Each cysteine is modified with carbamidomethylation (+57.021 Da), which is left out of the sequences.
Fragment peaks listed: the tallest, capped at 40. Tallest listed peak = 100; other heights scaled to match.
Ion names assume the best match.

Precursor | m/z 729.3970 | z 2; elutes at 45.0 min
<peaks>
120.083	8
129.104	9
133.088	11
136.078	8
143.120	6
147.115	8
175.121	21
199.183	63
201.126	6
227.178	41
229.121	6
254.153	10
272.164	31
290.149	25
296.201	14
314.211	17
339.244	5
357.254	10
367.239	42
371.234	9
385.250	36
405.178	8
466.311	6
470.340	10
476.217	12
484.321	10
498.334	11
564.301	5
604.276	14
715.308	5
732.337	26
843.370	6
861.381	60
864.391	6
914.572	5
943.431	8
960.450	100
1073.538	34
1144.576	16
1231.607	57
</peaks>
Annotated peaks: y1 175.121, a2 199.183, int. LS 201.126, b2 227.178, int. VE 229.121, int. LSA-H2O 254.153, int. LSA 272.164, y2 290.149, b3-H2O 296.201, b3 314.211, a4 357.254, b4-H2O 367.239, int. SAIV 371.234, b4 385.250, y3 405.178, a5 470.340, y4 476.217, b5 498.334, y5 604.276, y6-NH3 715.308, y6 732.337, y7-H2O 843.370, y7 861.381, y8-NH3 943.431, y8 960.450, y9 1073.538, y10 1144.576, y11 1231.607
Best match: LLSAIVEQQADDR [99%]
Chemical formula: C61H104N18O23 | Calculated monoisotopic mass: 1456.7522 Da | Backbone bonds with an ion: 11 of 12 | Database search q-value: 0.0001 | From protein: Proline--tRNA ligase (proS, A0AAW9JR97) | Position in protein: 448-460 | Observed mass: 1456.779 Da | Stretches of unproven order: none

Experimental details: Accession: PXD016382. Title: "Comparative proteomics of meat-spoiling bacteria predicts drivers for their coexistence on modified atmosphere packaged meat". The sample: material: bacterial cells; medium: meat simulation medium; time: exponential growth phase. Protease used: trypsin. How were the spectra acquired? On Q Exactive HF-X, using HCD.